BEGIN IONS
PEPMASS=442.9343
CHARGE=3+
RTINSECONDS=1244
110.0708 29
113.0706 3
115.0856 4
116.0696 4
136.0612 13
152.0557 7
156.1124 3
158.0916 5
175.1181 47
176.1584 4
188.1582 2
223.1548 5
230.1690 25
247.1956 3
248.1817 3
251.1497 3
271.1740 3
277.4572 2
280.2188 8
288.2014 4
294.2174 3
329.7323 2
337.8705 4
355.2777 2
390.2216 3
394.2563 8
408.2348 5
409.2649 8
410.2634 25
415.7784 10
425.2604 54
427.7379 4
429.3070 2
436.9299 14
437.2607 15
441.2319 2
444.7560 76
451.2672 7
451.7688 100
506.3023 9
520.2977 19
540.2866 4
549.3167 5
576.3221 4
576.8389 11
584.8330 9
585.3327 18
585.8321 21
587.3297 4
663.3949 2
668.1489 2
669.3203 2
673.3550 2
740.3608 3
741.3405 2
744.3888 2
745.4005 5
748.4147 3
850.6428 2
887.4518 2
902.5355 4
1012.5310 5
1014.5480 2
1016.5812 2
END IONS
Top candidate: [TMT6plex]-K[TMT6plex]AEDHIR
Match confidence: fairly confident
Chemical formula: C52[13C]8H101N15[15N]2O16
Calculated mass: 1325.7821 Da
Mass error: -0.8 ppm
Backbone bonds with an ion: 6 of 6
Precursor neutral mass: 1325.781 Da
Stretches of unproven order: none
Assigned peaks: {"b4^2+": 451.7688, "y3": 425.2604, "y1": 175.1181, "imm. H": 110.0708, "intact tag": 230.1690, "b5^2+": 520.2977, "parent-17^3+": 437.2607, "parent-18^3+": 436.9299, "b6^2+": 576.8389, "b3^2+": 394.2563, "y1-17": 158.0916, "y3-17": 408.2348, "int(HI-28)": 223.1548, "y4": 540.2866, "b4": 902.5355, "y2": 288.2014, "int(HI)": 251.1497, "y2-17": 271.1740, "y6": 740.3608, "b1^2+": 294.2174, "b2^2+": 329.7323}

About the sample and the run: Peptides were generated by digestion with trypsin. The spectra were recorded with HCD fragmentation.